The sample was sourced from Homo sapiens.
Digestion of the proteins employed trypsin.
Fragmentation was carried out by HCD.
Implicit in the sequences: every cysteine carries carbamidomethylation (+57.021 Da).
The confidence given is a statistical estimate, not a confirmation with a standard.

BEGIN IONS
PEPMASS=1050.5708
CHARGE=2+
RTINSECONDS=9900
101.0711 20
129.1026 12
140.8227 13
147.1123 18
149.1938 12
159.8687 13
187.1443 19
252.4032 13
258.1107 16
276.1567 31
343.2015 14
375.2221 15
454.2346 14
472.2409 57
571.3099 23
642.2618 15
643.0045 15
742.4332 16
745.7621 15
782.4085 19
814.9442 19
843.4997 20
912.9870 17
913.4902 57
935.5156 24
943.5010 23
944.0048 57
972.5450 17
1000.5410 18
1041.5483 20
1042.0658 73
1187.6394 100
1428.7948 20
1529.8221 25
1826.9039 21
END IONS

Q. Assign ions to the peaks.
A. 147.1123 -> y1 +K, 276.1567 -> y2 +E, 375.2221 -> y3 +V, 843.4997 -> y7, 972.5450 -> y8 +E, 1187.6394 -> y10 +SQ, 1428.7948 -> y12 +QL, 1529.8221 -> y13 +T, 814.9442 -> y14++ +V, 943.5010 -> y16++ +QE, 343.2015 -> b3 +TLQ, 472.2409 -> b4 +E, 571.3099 -> b5 +V, 913.4902 -> b8 +TQL, 1000.5410 -> b9 +S, 912.9870 -> b16++, 129.1026 -> y1-H2O, 454.2346 -> b4-H2O, 782.4085 -> b7-H2O, 187.1443 -> a2, 1041.5483 -> parent-H2O++, 1042.0658 -> parent-NH3++, 101.0711 -> Q immonium

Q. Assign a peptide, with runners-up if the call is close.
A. TLQEVTQLSQEAQRIVEK (0.99)